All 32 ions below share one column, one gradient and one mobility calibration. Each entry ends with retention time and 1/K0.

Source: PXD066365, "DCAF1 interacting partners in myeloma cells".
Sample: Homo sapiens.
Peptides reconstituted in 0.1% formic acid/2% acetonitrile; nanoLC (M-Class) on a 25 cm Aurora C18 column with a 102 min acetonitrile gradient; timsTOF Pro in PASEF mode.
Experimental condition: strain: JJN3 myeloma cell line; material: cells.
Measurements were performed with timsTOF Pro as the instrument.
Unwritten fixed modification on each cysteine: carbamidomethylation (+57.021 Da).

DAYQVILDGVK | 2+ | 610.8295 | 86.5 min | 0.889
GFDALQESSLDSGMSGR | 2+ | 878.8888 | 77.7 min | 1.060
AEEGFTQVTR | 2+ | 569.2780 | 43.7 min | 0.860
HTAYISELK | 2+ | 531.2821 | 40.7 min | 0.870
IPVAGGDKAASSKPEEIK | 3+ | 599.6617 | 39.5 min | 0.892
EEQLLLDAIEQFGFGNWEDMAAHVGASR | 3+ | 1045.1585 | 117.7 min | 1.078
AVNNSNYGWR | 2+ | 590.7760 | 43.5 min | 0.859
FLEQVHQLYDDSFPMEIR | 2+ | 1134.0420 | 99.3 min | 1.264
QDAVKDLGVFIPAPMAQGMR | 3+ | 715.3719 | 96.6 min | 0.870
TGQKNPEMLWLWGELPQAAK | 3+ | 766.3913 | 100.4 min | 0.881
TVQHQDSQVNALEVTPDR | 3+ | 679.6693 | 50.6 min | 0.828
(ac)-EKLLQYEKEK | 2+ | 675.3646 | 52.1 min | 0.972
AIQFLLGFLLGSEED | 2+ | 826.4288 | 119.1 min | 1.047
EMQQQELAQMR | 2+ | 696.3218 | 50.1 min | 0.939
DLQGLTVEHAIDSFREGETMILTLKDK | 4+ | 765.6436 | 109.2 min | 0.968
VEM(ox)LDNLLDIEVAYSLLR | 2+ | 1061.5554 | 114.7 min | 1.205
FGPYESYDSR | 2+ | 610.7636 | 53.3 min | 0.898
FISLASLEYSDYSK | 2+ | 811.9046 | 93.8 min | 1.036
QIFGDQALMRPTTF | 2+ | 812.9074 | 92.9 min | 1.041
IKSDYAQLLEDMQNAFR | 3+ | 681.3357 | 104.5 min | 0.862
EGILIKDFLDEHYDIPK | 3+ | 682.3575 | 95.8 min | 0.924
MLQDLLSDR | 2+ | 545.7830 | 74.0 min | 0.880
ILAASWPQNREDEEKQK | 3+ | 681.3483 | 46.6 min | 0.898
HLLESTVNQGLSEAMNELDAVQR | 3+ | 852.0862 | 103.2 min | 0.939
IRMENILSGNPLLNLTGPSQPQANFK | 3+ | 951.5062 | 102.6 min | 1.003
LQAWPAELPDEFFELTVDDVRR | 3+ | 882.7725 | 112.0 min | 1.059
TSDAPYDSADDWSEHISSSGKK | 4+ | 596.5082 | 59.1 min | 0.837
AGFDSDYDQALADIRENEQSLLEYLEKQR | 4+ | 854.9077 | 112.5 min | 1.025
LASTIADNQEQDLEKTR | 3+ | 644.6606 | 52.2 min | 0.847
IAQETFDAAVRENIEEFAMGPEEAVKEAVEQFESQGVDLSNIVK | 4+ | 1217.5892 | 118.8 min | 1.144
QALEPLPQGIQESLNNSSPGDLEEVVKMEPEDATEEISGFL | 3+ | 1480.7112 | 114.8 min | 1.256
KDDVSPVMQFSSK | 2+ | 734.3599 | 54.4 min | 0.971